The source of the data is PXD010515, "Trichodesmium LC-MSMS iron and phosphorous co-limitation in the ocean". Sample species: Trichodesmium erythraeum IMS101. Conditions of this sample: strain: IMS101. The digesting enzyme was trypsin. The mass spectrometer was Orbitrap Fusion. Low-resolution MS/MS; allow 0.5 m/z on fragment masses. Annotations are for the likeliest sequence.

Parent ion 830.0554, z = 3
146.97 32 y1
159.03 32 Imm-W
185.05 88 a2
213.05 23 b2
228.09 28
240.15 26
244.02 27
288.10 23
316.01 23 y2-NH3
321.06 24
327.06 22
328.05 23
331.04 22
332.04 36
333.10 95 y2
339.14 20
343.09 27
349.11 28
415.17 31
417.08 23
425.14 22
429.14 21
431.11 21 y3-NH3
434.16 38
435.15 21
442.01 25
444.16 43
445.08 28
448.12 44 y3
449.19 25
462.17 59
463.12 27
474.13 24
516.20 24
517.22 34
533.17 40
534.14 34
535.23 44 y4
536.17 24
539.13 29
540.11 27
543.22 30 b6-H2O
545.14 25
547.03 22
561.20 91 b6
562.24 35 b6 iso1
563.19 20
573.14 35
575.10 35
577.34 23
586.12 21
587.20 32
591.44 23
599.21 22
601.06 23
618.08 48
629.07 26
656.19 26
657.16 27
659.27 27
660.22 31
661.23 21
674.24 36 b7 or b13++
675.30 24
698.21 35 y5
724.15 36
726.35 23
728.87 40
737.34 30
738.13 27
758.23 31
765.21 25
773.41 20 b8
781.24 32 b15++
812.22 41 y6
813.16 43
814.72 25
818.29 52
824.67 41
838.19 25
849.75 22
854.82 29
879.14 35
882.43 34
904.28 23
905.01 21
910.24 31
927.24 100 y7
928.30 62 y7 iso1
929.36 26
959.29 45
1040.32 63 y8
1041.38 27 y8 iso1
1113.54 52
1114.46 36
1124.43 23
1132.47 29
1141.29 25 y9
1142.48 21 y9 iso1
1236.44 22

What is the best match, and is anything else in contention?
VISGGFLVQDTDDTIDNYSDWK (very strong)